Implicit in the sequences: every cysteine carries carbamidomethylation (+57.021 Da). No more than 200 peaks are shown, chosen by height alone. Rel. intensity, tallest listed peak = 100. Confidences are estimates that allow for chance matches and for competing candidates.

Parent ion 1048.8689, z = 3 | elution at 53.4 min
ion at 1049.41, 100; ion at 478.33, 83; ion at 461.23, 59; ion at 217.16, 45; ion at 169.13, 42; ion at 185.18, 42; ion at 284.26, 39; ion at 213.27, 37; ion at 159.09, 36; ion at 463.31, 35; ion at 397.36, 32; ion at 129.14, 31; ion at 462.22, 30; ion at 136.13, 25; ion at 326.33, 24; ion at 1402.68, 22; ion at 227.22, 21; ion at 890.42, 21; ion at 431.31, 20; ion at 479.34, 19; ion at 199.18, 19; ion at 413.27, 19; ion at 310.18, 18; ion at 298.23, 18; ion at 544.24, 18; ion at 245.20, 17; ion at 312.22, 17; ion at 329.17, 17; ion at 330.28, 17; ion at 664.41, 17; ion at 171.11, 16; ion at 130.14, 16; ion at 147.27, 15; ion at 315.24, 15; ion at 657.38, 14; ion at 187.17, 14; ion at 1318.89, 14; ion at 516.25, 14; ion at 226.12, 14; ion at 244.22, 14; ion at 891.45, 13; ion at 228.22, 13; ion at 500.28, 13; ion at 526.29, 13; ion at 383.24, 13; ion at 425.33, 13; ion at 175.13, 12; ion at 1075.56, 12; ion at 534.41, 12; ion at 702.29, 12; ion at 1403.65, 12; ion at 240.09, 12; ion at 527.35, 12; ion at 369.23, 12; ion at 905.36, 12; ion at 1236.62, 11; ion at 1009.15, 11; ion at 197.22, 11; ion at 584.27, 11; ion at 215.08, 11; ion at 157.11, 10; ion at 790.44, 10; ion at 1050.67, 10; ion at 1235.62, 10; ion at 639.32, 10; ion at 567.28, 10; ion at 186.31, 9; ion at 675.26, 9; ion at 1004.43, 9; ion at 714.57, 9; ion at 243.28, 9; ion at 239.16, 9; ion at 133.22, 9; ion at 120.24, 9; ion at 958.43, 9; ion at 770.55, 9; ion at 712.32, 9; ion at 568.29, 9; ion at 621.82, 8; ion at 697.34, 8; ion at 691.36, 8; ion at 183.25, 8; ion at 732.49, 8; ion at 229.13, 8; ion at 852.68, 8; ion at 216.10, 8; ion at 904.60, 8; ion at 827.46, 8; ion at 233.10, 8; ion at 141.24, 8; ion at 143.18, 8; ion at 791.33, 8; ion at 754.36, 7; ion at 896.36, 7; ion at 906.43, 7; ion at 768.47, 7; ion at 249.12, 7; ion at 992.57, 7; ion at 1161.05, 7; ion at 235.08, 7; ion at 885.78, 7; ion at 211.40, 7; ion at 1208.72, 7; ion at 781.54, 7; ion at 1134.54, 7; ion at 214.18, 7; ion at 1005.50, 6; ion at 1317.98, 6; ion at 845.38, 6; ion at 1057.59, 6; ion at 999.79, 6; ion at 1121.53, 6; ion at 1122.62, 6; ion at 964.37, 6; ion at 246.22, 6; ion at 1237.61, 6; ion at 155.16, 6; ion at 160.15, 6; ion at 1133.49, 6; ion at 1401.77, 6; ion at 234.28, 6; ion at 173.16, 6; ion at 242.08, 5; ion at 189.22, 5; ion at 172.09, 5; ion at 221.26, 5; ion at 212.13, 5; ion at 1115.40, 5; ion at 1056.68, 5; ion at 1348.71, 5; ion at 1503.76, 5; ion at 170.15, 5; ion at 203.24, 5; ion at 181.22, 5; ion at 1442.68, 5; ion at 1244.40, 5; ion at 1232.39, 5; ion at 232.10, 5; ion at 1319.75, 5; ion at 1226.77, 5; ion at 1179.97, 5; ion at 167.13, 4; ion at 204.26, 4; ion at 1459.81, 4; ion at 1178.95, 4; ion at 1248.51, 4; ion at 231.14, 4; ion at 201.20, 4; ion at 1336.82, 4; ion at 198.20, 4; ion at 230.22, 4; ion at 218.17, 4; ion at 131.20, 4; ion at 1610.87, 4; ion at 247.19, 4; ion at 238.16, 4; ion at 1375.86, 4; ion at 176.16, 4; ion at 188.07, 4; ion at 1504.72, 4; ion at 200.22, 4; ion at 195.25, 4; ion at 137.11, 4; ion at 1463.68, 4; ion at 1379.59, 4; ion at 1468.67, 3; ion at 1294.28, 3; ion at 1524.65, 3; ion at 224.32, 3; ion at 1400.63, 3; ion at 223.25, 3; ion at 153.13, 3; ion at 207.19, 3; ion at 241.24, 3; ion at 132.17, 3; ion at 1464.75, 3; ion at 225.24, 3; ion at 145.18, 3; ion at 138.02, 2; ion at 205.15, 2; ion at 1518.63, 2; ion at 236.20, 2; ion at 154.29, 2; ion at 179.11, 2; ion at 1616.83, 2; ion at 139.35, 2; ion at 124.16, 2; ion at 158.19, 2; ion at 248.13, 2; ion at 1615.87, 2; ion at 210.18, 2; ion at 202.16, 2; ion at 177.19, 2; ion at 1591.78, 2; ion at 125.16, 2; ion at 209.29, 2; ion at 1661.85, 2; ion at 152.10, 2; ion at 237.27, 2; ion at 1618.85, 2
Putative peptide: IMTSELLGLGLIDKADVQNENPEWPAYK - fairly confident, 90%
Mods: none | Chemical formula: C141H222N34O45S | Matched intensity: 27% | Bonds covered: 14 of 27 | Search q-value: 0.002 | Observed mass: 3143.585 Da | Residues the ladder does not order: I1-M2, T3-L6, L7-G8, G10-L11, I12-V17, Q18-N19, P25-A26
Ion assignments: 147.27 [y1], 310.18 [y2], 478.33 [y4], 664.41 [y5], 397.36 [y6++], 890.42 [y7], 1004.43 [y8], 1133.49 [y9], 567.28 [y9++], 1009.15 [y17++], 1235.62 [y22++], 245.20 [b2], 675.26 [b6], 845.38 [b8], 958.43 [b9], 885.78 [b17++], 129.14 [y1-H2O], 461.23 [y4-NH3], 227.22 [b2-H2O], 544.24 [b5-H2O], 657.38 [b6-H2O], 217.16 [a2], 136.13 [immonium Y], 159.09 [immonium W], 479.34 [y4 iso1], 891.45 [y7 iso1], 1005.50 [y8 iso1]

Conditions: Species: Flavobacterium sp. 316. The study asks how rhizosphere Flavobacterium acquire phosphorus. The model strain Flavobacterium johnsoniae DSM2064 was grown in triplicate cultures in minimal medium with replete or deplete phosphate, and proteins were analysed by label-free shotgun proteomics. Conditions of this sample: strain: DSM2064 (UW101); treatment: phosphate replete; dose: 1.4 mM KH2PO4; medium: Minimal A medium with glucose. The proteins were cleaved with trypsin. Acquisition was done on Orbitrap Fusion ETD. Fragment m/z values are accurate only to about 0.5.